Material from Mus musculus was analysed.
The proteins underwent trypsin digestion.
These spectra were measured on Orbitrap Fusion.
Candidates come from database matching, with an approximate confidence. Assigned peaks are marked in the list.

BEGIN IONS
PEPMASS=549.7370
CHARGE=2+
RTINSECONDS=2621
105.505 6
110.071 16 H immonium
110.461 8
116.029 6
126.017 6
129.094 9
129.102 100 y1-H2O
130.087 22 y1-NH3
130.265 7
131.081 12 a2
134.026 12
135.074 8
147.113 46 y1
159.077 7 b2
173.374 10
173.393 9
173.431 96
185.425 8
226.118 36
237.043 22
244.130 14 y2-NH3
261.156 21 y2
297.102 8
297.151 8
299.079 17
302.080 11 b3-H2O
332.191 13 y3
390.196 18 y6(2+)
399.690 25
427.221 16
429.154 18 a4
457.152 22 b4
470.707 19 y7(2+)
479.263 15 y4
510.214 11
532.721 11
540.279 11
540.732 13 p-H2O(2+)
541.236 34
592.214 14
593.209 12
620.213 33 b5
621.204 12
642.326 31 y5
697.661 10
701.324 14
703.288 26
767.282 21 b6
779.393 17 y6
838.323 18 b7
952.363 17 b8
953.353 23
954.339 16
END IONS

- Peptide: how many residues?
  Residues: 9.

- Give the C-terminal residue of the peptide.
  Lysine, K.

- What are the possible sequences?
  GTC[Carboxymethyl]HYFANK (99%)

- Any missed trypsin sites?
  None.

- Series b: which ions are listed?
  b2, b4, b5, b6, b7 and b8.

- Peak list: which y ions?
  y1, y2, y3, y4, y5, y6 and y7.

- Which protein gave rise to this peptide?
  Collagen alpha-2(IV) chain (Col4a2, P08122), residues 1658 to 1666 (not unique: other genes encoding it, 1).